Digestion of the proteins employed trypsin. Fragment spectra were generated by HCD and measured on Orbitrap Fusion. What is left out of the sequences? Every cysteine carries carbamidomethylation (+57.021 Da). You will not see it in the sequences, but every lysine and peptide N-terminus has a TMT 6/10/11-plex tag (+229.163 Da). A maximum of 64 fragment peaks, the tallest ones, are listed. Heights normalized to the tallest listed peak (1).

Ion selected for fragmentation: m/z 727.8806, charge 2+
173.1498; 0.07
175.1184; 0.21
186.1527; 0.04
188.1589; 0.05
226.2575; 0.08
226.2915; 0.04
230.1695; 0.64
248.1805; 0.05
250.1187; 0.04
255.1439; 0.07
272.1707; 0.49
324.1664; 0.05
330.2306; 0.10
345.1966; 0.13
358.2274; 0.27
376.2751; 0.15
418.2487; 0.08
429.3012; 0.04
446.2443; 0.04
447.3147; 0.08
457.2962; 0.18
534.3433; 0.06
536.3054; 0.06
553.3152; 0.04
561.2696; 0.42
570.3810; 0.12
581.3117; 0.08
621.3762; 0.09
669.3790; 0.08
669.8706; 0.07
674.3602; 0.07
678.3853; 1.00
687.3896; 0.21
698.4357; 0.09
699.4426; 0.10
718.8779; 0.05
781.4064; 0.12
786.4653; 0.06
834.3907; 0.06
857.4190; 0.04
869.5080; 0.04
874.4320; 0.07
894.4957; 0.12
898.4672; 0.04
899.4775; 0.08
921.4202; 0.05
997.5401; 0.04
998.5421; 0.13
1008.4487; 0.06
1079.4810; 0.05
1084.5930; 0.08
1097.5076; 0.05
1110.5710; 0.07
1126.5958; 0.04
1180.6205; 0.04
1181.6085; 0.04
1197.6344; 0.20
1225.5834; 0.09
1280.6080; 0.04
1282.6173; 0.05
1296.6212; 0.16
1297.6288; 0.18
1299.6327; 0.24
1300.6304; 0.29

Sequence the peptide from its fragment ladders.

For the precursor at m/z 727.8806 in charge state 2+, the neutral mass is 1453.747 Da.

Stepping through the y ions from the C-terminus, beginning from water plus a proton (19.018):
y1 376.2751: +357.2573 = K(+229.16)
y2 447.3147: +71.0396 = A
y3 534.3433: +87.0286 = S
y4 621.3762: +87.0329 = S
y5 781.4064: +160.0302 = C(+57.02)
y6 894.4957: +113.0893 = L/I
y8 1110.5710: +216.0753 = a gap consistent with D + T, or E + S
Gap between the last y ion and the whole peptide (MH+): 344.18 = D with the terminal +229.16

Starting from a proton (1.007), the b series reads from the N-terminus:
b1 345.1966: +344.1893 = D with the terminal +229.16
b2 446.2443: +101.0477 = T
b3 561.2696: +115.0253 = D
b4 674.3602: +113.0906 = L/I
b5 834.3907: +160.0305 = C(+57.02)
b6 921.4202: +87.0295 = S
b7 1008.4487: +87.0285 = S
b8 1079.4810: +71.0323 = A
Final b -> MH+ less water: 357.26 = K(+229.16)

The match is the peptide DTDICSSAK. Its calculated mass is 1453.749 Da. The masses do not tell L from I, so that choice is not read from the ladders.

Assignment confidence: very high, 99%
Assigned peaks:
y1 376.2751
y2 447.3147
y3 534.3433
y4 621.3762
y5 781.4064
y6 894.4957
y8 1110.5710
b1 345.1966
b2 446.2443
b3 561.2696
b4 674.3602
b5 834.3907
b6 921.4202
b7 1008.4487
b8 1079.4810
y2-H2O 429.3012
a2 418.2487
precursor-H2O++ 718.8779
cleaved tag 230.1695